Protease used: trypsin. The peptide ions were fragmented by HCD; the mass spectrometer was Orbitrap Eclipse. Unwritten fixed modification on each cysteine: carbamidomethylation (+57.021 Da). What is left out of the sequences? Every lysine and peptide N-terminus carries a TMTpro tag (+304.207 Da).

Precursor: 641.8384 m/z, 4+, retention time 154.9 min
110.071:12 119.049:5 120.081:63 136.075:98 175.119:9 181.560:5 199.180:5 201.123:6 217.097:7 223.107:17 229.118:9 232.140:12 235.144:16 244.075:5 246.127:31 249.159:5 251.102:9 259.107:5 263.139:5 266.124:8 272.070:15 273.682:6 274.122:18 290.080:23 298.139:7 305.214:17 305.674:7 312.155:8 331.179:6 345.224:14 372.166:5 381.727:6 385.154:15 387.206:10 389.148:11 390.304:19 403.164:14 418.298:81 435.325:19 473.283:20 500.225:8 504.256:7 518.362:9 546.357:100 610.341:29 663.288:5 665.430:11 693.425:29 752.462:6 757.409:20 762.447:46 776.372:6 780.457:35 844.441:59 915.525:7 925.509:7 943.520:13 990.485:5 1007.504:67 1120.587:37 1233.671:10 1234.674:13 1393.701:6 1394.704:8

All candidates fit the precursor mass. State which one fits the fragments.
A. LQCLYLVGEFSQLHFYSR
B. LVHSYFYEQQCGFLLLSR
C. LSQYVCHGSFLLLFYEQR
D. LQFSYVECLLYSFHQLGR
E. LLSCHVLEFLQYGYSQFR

LQFSYVECLLYSFHQLGR, choice D.

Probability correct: 99%
Peak annotations: 110.071 -> imm(H); 120.081 -> imm(F); 136.075 -> imm(Y); 175.119 -> y1; 201.123 -> int VE-CO; 223.107 -> int SY-CO; 229.118 -> int VE; 232.140 -> y2; 235.144 -> int YV-CO; 246.127 -> int CL-CO; 251.102 -> int SY; 263.139 -> int YV; 266.124 -> int HQ; 272.070 -> int EC-H2O; 274.122 -> int CL; 290.080 -> int EC; 305.214 -> tag ion; 305.674 -> y5(2+); 345.224 -> y3; 372.166 -> int SFH; 385.154 -> int ECL-H2O; 387.206 -> int CLL; 389.148 -> int VEC; 390.304 -> a1; 403.164 -> int ECL; 418.298 -> b1; 473.283 -> y4; 500.225 -> int SFHQ; 504.256 -> y8(2+); 518.362 -> a2; 546.357 -> b2; 610.341 -> y5; 665.430 -> a3; 693.425 -> b3; 752.462 -> a4; 757.409 -> y6; 762.447 -> b4-H2O; 780.457 -> b4; 844.441 -> y7; 915.525 -> a5; 925.509 -> b5-H2O; 943.520 -> b5; 990.485 -> y8-NH3; 1007.504 -> y8; 1120.587 -> y9; 1233.671 -> y10; 1234.674 -> y10 M+1; 1393.701 -> y11; 1394.704 -> y11 M+1